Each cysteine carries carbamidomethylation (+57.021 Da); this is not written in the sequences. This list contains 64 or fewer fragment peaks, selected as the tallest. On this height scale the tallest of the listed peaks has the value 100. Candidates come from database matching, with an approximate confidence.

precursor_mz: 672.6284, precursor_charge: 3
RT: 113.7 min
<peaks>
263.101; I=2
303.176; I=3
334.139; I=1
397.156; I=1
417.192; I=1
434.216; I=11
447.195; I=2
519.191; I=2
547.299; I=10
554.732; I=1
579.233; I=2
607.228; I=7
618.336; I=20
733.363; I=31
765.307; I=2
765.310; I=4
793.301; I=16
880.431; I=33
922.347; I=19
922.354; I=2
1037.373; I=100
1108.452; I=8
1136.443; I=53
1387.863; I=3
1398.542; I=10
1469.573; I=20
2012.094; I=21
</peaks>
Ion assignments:
303.18 y3 +GAR
434.22 y4 +M
547.30 y5 +I
618.34 y6 +A
733.36 y7 +D
880.43 y8 +F
447.20 b4
607.23 b5 +C
793.30 b6 +W
397.16 b6^2
922.35 b7 +E
1037.37 b8 +D
519.19 b8^2
1136.44 b9 +V
1398.54 b11 +FD
1469.57 b12 +A
417.19 y4-NH3
579.23 a5
765.31 a6
1108.45 a9
263.10 int(FD)
334.14 int(FDA)
Likeliest peptide: (-17.03)-QPTHCWEDVFDAIMGAR
ID confidence: near certain, 99%
Other possibilities: none found
Elemental formula: C88H126N24O27S2; Precursor error: -1.6 ppm; Cleavages seen: 11 of 16; Source protein: Phospholipase D (LOC112287898, A9S9E2); Precursor neutral mass: 2014.863 Da

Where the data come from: Organism of origin: Physcomitrium patens. Protease for the digest: trypsin. The mass spectrometer was LTQ Orbitrap Velos.